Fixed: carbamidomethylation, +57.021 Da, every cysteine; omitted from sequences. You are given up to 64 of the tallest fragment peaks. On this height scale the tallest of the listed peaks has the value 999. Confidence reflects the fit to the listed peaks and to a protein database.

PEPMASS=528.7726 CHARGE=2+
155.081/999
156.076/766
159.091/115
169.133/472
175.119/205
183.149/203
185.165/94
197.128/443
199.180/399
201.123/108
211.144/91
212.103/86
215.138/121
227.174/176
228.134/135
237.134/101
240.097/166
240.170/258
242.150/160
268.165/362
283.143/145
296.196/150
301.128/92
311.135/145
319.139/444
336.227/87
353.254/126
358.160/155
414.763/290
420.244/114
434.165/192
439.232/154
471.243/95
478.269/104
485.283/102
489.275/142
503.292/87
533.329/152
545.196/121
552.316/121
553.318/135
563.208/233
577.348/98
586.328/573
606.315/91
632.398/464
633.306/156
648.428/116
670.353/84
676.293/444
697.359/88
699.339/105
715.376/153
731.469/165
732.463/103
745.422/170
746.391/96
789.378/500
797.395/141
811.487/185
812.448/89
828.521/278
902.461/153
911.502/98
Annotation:
- 155.081: b2
- 156.076: y1
- 240.170: a3
- 268.165: b3
- 301.128: y2-H2O
- 319.139: y2
- 358.160: LED internal
- 434.165: y3
- 471.243: LLED internal
- 545.196: y4-H2O
- 563.208: y4
- 676.293: y5
- 789.378: y6
- 902.461: y7
Rank 1: GPILLEDYH
Chance of being right: 99%
Modified residues: none
Elemental formula: C49H73N11O15
Bond coverage: 7 of 8
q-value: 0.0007
Observed mass: 1055.531 Da
Peptide ends: one end was not made by the enzyme

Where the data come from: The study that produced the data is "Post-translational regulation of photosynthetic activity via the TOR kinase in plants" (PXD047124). Organism of origin: Nicotiana benthamiana. Sample conditions: material: leaf; treatment: AZD-8055 (TOR inhibitor); dose: 10 µM. The sample was digested using trypsin. Peptides were fragmented with HCD and the spectra were recorded on Q Exactive.